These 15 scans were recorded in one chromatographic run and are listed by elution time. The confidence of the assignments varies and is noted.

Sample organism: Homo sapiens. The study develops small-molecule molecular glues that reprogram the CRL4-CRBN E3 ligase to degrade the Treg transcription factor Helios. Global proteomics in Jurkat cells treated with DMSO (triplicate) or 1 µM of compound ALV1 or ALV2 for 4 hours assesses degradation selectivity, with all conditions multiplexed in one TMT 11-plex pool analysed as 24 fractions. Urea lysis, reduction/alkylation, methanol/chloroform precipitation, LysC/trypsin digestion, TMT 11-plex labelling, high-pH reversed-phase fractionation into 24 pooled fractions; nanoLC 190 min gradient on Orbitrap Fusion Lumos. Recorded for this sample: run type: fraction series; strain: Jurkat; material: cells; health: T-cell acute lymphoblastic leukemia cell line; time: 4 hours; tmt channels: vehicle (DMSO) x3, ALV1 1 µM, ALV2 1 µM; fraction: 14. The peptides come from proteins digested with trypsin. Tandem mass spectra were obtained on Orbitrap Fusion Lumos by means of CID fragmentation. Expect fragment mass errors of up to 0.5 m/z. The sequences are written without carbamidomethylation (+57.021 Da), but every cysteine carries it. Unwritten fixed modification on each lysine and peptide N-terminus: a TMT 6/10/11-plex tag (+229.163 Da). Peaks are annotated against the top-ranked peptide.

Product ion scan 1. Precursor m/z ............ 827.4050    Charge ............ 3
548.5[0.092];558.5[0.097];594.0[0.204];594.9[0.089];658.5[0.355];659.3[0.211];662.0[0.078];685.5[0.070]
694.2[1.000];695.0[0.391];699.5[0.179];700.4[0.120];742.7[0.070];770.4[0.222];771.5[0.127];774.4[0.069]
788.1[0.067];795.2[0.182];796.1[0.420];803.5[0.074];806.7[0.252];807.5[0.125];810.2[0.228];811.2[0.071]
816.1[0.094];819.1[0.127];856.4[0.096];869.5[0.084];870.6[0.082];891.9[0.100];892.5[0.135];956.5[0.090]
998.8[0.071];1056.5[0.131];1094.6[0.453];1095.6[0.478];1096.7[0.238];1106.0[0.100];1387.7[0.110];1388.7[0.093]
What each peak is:
y7	699.5
y8 +A	770.4
y9 +V	869.5
y12 +PGA	1094.6
b8++	558.5
b9++ +A	594.0
b10++ +E	658.5
b11++ +A	694.2
b12++ +P	742.7
b14++ +GA	806.7
b15++ +V	856.4
b16++ +A	891.9
Candidate: EM[+15.9949]AHGSQEAEAPGAVAGAAEVPR - 0.90

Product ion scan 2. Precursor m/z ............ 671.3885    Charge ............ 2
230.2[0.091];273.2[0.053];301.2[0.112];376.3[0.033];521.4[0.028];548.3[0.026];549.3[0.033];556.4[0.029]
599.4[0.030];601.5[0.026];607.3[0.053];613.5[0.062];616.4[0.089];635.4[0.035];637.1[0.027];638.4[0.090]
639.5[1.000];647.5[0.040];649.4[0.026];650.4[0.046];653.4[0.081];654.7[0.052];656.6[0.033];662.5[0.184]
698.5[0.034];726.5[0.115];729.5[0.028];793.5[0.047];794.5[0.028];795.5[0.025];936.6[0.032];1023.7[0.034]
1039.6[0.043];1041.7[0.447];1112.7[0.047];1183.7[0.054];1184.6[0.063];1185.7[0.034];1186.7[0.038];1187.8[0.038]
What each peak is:
y6	616.4
y7 +L	729.5
y10 +PSQ	1041.7
y10++	521.4
b4	613.5
b5 +L	726.5
b7 +PL	936.6
y6-NH3	599.4
a1	273.2
a5	698.5
b1 or y3-H2O	301.2
prec-H2O++	662.5
Candidate: APSQLPLSGSR - 0.99

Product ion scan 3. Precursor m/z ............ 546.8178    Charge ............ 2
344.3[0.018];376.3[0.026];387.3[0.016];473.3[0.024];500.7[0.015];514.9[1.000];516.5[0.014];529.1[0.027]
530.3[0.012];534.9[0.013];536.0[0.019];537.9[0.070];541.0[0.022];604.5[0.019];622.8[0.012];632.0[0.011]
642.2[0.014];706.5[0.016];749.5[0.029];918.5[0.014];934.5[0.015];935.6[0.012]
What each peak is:
b2-NH3	473.3
prec-H2O++	537.9
Candidate: M[+15.9949]LSEVLR - 0.85

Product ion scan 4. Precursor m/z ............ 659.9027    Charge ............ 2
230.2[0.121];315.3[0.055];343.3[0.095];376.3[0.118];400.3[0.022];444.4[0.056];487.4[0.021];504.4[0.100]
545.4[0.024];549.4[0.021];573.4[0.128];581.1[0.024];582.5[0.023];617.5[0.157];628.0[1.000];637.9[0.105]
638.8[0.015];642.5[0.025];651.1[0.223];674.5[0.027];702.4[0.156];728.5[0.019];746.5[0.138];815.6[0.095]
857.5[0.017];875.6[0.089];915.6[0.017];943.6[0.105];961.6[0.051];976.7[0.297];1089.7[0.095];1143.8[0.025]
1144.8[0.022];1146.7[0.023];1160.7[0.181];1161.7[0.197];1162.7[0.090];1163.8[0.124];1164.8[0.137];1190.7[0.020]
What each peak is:
y1 +K	376.3
y2 +Q	504.4
y3 +L	617.5
y4 +E	746.5
y5 +E	875.6
y6 +T	976.7
b1 +L	343.3
b2 +T	444.4
b3 +E	573.4
b4 +E	702.4
b5 +L	815.6
b6 +Q	943.6
y2-NH3	487.4
y4-H2O	728.5
y5-H2O	857.5
a1	315.3
a3	545.4
a4	674.5
a6	915.6
prec-H2O++	651.1
Candidate: LTEELQK - 0.90; or ITEELQK - 0.10
These differ only by I and L, which have the same mass.

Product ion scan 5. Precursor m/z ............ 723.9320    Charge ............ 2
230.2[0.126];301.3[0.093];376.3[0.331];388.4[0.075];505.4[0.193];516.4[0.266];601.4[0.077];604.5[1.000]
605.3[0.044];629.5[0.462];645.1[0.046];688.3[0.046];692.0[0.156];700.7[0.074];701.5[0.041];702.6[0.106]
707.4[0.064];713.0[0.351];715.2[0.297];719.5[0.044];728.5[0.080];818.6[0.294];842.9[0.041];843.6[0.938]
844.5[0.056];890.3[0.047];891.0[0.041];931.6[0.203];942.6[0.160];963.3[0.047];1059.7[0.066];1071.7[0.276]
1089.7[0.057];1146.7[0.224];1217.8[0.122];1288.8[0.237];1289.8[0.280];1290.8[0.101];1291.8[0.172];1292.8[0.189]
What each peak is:
y1 +K	376.3
y2 +E	505.4
y3 +V	604.5
y4 +D	719.5
y5 +V	818.6
y6 +L	931.6
y7 +Q	1059.7
y8 +S	1146.7
b1 +A	301.3
b2 +S	388.4
b3 +Q	516.4
b4 +L	629.5
b5 +V	728.5
b6 +D	843.6
b7 +V	942.6
b8 +E	1071.7
a4	601.4
prec-H2O++	715.2
y3 iso1	605.3
b6 iso1	844.5
Candidate: ASQLVDVEK - 0.99

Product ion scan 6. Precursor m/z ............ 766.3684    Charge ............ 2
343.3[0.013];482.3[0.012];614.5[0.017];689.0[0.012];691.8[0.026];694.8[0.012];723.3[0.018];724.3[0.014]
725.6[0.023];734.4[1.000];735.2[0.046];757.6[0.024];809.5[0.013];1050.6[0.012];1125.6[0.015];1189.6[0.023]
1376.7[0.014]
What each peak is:
y3 +CFR	482.3
y9	1189.6
b1 +L	343.3
b4 +TAV	614.5
b7 +CM[+15.9949]E	1050.6
Candidate: LTAVCM[+15.9949]ECFR - 0.90

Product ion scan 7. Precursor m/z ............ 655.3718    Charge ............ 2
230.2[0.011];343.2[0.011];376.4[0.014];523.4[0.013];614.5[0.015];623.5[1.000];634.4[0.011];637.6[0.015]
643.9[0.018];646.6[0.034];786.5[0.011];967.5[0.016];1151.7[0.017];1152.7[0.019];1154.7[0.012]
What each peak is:
y1 +K	376.4
prec-H2O++	646.6
Candidate: LGSWM[+15.9949]NK - 0.90

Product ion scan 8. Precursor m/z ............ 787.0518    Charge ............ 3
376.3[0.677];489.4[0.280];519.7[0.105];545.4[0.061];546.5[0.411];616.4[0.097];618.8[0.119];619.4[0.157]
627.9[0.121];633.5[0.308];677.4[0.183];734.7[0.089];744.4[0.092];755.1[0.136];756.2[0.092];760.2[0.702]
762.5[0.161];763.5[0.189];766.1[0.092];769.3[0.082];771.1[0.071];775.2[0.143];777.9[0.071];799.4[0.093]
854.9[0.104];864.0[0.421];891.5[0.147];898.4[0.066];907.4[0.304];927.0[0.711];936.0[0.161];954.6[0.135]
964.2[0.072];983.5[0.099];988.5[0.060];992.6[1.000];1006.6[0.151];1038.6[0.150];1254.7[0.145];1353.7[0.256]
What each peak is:
y1 +K	376.3
y2 +L	489.4
y3 +G	546.5
y4 +S	633.5
y5 +E	762.5
y7 +DE	1006.6
b3 +GEE	545.4
b4 +A	616.4
b5 +F	763.5
b7 +QM[+15.9949]	1038.6
b9 +SE	1254.7
b9++	627.9
b10 +V	1353.7
b10++	677.4
b13++ +DEE	864.0
b14++ +S	907.4
b15++ +G	936.0
b16++ +L	992.6
y7-H2O	988.5
b9-H2O++	618.8
b13-H2O++	854.9
b14-H2O++	898.4
b15-H2O++	927.0
b16-H2O++	983.5
y11++ or b11++	734.7
y6 or b6	891.5
Candidate: GEEAFQM[+15.9949]SEVDEESGLK - 0.99

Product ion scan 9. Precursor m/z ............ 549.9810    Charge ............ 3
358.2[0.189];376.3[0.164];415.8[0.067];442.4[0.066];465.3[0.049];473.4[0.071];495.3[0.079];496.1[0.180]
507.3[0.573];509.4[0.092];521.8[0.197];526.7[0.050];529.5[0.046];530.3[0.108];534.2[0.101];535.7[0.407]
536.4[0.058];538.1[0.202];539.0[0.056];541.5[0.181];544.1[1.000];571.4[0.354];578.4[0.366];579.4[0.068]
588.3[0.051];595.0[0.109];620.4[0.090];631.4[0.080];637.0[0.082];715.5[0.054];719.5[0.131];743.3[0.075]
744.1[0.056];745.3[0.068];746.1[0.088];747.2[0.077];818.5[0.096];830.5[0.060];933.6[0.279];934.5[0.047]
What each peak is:
y1 +K	376.3
y2 +M	507.3
y3 +A	578.4
y4 +H	715.5
y5 +D	830.5
y5++	415.8
y6++ +V	465.3
b3 +VQY	620.4
b4 +V	719.5
b5 +V	818.5
b6 +D	933.6
b7++ +H	535.7
b8++ +A	571.4
b9++ +M	637.0
y4++ or y1-H2O	358.2
prec-H2O+++	544.1
y3 iso1	579.4
b6 iso1	934.5
Candidate: VQYVVDHAMK - 0.99

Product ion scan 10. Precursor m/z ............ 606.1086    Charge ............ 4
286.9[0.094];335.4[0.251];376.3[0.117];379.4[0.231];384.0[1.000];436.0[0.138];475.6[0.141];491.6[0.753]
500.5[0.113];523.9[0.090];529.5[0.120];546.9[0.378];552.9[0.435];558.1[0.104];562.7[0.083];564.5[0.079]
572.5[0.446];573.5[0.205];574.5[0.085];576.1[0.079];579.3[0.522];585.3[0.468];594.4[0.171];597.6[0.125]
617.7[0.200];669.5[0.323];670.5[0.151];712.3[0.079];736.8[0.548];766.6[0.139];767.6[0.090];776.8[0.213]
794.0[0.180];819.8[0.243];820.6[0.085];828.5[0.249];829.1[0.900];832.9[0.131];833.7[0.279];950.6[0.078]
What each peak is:
y1 +K	376.3
y3 +PV	572.5
y3++	286.9
y4 +P	669.5
y4++	335.4
y5 +P	766.6
y5++	384.0
y7 +PS	950.6
y9++ +DK	712.3
y10++ +E	776.8
y11++ +L	832.9
b3 +LNH	594.4
b4++ +Y	379.4
b5++ +L	436.0
b6++ +E	500.5
b7++ +D	558.1
b8++ +K	736.8
b8+++	491.6
b9+++ +P	523.9
b10++ +S	828.5
b10+++	552.9
b11+++ +P	585.3
b12+++ +P	617.7
y3 iso1	573.5
y4 iso1	670.5
y5 iso1	767.6
Candidate: LNHYLEDKPSPPPVK - 0.99

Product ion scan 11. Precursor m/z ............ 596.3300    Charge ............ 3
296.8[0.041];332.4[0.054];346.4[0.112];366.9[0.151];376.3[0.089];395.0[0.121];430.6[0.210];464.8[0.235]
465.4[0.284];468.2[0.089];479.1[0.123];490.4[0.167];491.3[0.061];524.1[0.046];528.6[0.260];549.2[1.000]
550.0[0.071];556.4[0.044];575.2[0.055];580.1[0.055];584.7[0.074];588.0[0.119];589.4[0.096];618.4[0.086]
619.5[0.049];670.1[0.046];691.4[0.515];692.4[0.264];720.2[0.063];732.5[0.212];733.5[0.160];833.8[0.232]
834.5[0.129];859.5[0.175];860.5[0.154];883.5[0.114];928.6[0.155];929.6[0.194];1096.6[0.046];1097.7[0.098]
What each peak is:
y6	732.5
y6++	366.9
y8 +PV	928.6
y8++	464.8
y10 +PA	1096.6
y10++	549.2
b3++ +M[+15.9949]SQ	296.8
b4 +V	691.4
b4++	346.4
b5++ +P	395.0
b6 +A	859.5
b7++ +P	479.1
b8++ +V	528.6
y5-NH3	618.4
y11-H2O++	589.4
b4 iso1	692.4
Candidate: M[+15.9949]SQVPAPVPLM[+15.9949]SLR - 0.60

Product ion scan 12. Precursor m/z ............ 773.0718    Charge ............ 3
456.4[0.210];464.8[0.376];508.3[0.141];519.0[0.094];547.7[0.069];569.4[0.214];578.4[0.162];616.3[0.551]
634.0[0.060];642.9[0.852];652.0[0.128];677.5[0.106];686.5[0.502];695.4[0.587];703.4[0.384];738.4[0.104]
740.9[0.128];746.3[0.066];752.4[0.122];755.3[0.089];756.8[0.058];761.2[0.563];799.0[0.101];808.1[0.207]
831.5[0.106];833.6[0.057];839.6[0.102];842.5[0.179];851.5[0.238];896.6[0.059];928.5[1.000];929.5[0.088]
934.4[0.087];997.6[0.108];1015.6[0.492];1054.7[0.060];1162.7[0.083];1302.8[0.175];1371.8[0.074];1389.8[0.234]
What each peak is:
y6	616.3
y7 +S	703.4
y9 +GA	831.5
y10 +P	928.5
y10++	464.8
y11 +S	1015.6
y11++	508.3
y12 +F	1162.7
b2 +LI	456.4
b5 +PNA	738.4
b6 +T	839.6
b7 +G	896.6
b8 +T	997.6
b9 +G	1054.7
b10++ +T	578.4
b11 +F	1302.8
b12 +S	1389.8
b12++	695.4
b15++ +PGA	808.1
b16++ +S	851.5
b11-H2O++	642.9
b12-H2O	1371.8
b12-H2O++	686.5
b15-H2O++	799.0
b16-H2O++	842.5
b11++ or y14-H2O++	652.0
y10 iso1	929.5
Candidate: LIPNATGTGTFSPGASPGSEAR - 0.99

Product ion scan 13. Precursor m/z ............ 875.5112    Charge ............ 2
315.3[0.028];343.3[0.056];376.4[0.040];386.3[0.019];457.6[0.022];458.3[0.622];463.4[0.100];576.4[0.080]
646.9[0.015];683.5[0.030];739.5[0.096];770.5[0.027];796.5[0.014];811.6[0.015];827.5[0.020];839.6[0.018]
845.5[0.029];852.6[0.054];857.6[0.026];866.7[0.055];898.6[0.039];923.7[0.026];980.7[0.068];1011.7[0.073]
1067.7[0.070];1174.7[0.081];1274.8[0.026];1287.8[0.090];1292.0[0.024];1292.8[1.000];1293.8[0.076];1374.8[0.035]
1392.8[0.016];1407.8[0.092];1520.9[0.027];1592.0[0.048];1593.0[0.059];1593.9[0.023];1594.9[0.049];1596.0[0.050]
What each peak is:
y1 +K	376.4
y2 +S	463.4
y3 +I	576.4
y4 +Y	739.5
y5 +L	852.6
y6 +A	923.7
y7 +G	980.7
y8 +S	1067.7
y10 +PQ	1292.8
y11 +D	1407.8
b1 +L	343.3
b2 +D	458.3
b4 +PQ	683.5
b5 +S	770.5
b6 +G	827.5
b7 +A	898.6
b8 +L	1011.7
b9 +Y	1174.7
b10 +I	1287.8
b11 +S	1374.8
y10-H2O	1274.8
a1	315.3
prec-H2O++	866.7
y10 iso1	1293.8
Candidate: LDPQSGALYISK - 0.99

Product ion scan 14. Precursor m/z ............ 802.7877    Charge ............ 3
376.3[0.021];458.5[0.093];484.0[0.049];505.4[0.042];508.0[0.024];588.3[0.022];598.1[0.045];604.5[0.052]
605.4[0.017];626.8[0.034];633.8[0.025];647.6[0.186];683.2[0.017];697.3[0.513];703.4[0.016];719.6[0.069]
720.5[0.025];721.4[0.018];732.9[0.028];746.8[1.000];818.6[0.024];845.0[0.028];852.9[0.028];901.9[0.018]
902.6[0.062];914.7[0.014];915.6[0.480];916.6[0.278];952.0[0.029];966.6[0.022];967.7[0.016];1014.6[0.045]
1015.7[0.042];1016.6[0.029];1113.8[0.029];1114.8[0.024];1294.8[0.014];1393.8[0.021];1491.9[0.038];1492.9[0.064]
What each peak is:
y1 +K	376.3
y2 +E	505.4
y3 +V	604.5
y4 +D	719.6
y5 +V	818.6
y6 +P	915.6
y6++	458.5
y7 +V	1014.6
y7++	508.0
y8 +V	1113.8
b7	966.6
b7++	484.0
b10++ +PMV	647.6
b11++ +V	697.3
b12 +V	1491.9
b12++	746.8
y3 iso1	605.4
y4 iso1	720.5
y6 iso1	916.6
b7 iso1	967.7
y8 iso1	1114.8
Candidate: RPEGPAEPMVVVPVDVEK - 0.99

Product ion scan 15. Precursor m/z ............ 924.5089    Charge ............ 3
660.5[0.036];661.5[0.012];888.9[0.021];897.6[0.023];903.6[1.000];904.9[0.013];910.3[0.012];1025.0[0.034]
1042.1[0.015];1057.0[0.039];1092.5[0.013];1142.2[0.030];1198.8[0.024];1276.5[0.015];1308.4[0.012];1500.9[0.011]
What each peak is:
y6	660.5
y8 +QD	903.6
b17++	1057.0
b6-H2O	897.6
y6 iso1	661.5
Candidate: M[+15.9949]IVTPQSNRPVMGIVQDTLTAVR - 0.40; or MIVTPQSNRPVM[+15.9949]GIVQDTLTAVR - 0.20
The site of the modification is ambiguous.